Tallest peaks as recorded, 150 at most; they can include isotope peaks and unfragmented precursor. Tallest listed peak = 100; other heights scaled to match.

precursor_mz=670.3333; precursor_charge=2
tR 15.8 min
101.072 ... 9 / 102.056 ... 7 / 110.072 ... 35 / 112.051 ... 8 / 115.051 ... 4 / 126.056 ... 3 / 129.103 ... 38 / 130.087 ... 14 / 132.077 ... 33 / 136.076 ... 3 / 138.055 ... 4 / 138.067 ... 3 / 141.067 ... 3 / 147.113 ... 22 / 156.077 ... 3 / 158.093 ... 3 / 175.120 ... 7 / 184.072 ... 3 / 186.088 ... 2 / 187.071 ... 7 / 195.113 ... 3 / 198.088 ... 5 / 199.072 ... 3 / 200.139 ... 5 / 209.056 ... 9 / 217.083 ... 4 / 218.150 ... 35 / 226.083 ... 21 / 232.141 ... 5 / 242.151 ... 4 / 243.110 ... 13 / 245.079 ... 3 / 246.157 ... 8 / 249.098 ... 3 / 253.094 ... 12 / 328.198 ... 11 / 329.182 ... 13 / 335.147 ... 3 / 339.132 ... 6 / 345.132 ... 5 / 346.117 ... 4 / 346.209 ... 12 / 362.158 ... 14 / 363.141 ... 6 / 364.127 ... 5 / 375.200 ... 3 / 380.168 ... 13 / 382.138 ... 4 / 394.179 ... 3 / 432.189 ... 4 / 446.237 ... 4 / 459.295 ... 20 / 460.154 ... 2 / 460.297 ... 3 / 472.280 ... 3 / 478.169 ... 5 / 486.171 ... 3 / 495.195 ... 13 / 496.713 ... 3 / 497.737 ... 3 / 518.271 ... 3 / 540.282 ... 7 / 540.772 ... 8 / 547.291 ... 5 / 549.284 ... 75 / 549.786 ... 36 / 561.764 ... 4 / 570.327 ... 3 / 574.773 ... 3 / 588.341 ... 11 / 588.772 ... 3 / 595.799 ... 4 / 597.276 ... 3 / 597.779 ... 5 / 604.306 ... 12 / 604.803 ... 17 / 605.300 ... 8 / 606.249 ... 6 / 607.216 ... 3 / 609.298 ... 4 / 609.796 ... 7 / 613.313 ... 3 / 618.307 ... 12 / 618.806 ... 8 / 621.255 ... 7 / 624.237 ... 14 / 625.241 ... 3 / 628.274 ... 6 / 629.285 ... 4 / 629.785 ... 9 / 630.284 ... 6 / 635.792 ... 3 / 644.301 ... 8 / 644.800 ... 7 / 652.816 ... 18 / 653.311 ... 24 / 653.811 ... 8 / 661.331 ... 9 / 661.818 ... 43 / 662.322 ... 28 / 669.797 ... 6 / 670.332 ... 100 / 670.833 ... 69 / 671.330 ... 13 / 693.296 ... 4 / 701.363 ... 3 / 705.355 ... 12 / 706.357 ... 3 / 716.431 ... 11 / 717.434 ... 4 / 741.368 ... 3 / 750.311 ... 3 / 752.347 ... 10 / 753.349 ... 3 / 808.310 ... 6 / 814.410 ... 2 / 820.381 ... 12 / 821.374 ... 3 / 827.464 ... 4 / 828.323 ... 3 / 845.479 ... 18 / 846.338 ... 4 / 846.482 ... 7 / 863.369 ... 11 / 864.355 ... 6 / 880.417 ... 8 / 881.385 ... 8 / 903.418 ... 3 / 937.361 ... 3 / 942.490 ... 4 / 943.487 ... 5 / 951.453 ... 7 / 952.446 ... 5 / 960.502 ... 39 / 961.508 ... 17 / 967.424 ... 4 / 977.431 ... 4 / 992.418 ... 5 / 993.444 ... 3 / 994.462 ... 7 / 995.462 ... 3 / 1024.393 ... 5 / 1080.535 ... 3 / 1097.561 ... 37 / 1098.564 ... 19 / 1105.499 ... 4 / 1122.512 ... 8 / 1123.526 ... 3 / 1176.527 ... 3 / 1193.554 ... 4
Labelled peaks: immonium Q = 101.07, immonium E = 102.06, immonium H = 110.07, y1-H2O = 129.10, y1-NH3 = 130.09, y1 = 147.11, y2-H2O = 200.14, internal DE-CO = 217.08, y2 = 218.15, b2-NH3 = 226.08, internal LQ = 242.15, b2 = 243.11, internal DE = 245.08, internal HD = 253.09, y3-H2O = 328.20, y3-NH3 = 329.18, y3 = 346.21, b3-H2O = 362.16, b3-NH3 = 363.14, internal HDE-H2O = 364.13, b3 = 380.17, internal HDE = 382.14, b7-H2O^2 = 432.19, y4 = 459.30, y4 isotope = 460.30, b4-NH3 = 478.17, b4 = 495.20, b8^2 = 497.74, y9-H2O^2 = 540.28, y9-NH3^2 = 540.77, y9^2 = 549.28, y9^2 isotope = 549.79, b9^2 = 561.76, y5-H2O = 570.33, y5 = 588.34, b10-NH3^2 = 588.77, b10^2 = 597.28, y10-H2O^2 = 604.31, y10-NH3^2 = 604.80, y10-NH3^2 isotope = 605.30, b5-NH3 = 607.22, y10^2 = 613.31, b5 = 624.24, b5 isotope = 625.24, precursor-H2O^2 = 661.33, precursor-NH3^2 = 661.82, precursor-NH3^2 isotope = 662.32, precursor^2 = 670.33, precursor^2 isotope = 670.83, precursor^2 2nd isotope = 671.33, y6 = 716.43, y6 isotope = 717.43, y7-H2O = 827.46, y7 = 845.48, y7 isotope = 846.48, b7-H2O = 863.37, b7-NH3 = 864.36, b7 = 881.39, y8-H2O = 942.49, y8 = 960.50, y8 isotope = 961.51, b8-NH3 = 977.43, b8 = 994.46, b8 isotope = 995.46, y9-NH3 = 1080.54, y9 = 1097.56, y9 isotope = 1098.56, b9-NH3 = 1105.50, b9 = 1122.51, b10-NH3 = 1176.53, b10 = 1193.55
Sequences that fit: {"NQHDEKELQAK": "99%"}
Modified residues: none; Chemical formula: C55H90N18O21; Error: -0.6 ppm; Bonds covered: 10 of 10; From protein: Microtubule-associated protein 2 (Map2, P20357); Position in protein: 611-621; Taxon: Mus musculus

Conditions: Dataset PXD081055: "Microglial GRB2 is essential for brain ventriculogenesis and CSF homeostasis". Sample from Mus musculus. Recorded for this sample: material: whole brain; genotype: wild type (Grb2 fl/fl control). Digestion was done with trypsin. These are HCD spectra acquired on Q Exactive Plus.